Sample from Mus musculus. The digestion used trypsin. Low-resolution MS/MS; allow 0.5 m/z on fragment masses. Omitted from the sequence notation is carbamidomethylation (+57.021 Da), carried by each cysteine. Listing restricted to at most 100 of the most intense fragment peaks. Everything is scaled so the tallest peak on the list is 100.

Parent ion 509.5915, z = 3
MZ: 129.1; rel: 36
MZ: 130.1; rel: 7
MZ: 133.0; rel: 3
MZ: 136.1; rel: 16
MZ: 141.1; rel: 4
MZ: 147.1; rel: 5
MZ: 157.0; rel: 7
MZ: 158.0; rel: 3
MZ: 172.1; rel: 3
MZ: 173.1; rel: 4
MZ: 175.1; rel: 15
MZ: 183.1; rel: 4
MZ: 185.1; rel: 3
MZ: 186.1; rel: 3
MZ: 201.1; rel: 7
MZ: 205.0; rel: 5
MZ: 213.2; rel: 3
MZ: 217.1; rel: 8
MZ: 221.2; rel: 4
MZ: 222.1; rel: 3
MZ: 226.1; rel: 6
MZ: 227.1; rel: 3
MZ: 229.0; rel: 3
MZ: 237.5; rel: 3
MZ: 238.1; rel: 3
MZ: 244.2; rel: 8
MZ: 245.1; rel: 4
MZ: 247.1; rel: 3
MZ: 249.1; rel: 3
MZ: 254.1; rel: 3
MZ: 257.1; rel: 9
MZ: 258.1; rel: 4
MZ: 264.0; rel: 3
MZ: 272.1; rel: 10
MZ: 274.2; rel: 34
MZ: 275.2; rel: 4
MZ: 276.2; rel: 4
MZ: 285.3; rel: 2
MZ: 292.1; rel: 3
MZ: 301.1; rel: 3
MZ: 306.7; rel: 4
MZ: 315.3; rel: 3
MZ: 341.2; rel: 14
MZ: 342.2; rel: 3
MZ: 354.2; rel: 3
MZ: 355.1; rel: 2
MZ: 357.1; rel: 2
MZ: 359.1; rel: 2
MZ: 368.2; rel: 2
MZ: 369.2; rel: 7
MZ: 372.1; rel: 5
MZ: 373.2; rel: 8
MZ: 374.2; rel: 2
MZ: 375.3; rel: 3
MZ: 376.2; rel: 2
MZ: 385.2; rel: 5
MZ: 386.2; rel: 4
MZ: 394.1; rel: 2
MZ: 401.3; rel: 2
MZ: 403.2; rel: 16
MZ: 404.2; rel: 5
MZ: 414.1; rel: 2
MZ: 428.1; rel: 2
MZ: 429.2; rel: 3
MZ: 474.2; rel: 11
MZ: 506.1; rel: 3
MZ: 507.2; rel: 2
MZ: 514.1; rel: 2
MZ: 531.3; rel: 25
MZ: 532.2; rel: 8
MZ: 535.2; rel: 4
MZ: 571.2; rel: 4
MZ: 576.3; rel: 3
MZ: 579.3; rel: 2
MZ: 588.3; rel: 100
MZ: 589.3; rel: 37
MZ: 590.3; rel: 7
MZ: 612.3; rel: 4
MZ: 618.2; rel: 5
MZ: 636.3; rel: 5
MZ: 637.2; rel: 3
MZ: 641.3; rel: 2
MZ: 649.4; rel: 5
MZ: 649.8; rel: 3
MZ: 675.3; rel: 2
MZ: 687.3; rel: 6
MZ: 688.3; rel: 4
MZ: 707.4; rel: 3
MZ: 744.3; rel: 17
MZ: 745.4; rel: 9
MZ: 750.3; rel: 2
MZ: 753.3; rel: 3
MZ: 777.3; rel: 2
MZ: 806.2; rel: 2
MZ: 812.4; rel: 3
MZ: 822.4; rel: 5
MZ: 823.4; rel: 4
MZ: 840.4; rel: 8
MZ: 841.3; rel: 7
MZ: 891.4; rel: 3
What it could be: {"DKQYTFGVGGAEVR": "99%"}
PTMs: none
Formula: C67H103N19O22
Monoisotopic mass: 1525.7525 Da
Precursor mass error: +0.1 ppm
Share of listed intensity explained: 51%
Protein match: C-reactive protein (Crp, P14847)
Measured neutral mass: 1525.753 Da
Assignments: 136.1 [immonium Y] | 175.1 [y1] | 244.2 [b2] | 257.1 [y2-NH3] | 274.2 [y2] | 354.2 [b3-H2O] | 372.1 [b3] | 403.2 [y3] | 404.2 [y3 iso1] | 474.2 [y4] | 531.3 [y5] | 532.2 [y5 iso1] | 535.2 [b4] | 588.3 [y6] | 589.3 [y6 iso1] | 636.3 [b5] | 687.3 [y7] | 744.3 [y8] | 745.4 [y8 iso1] | 840.4 [b7] | 891.4 [y9]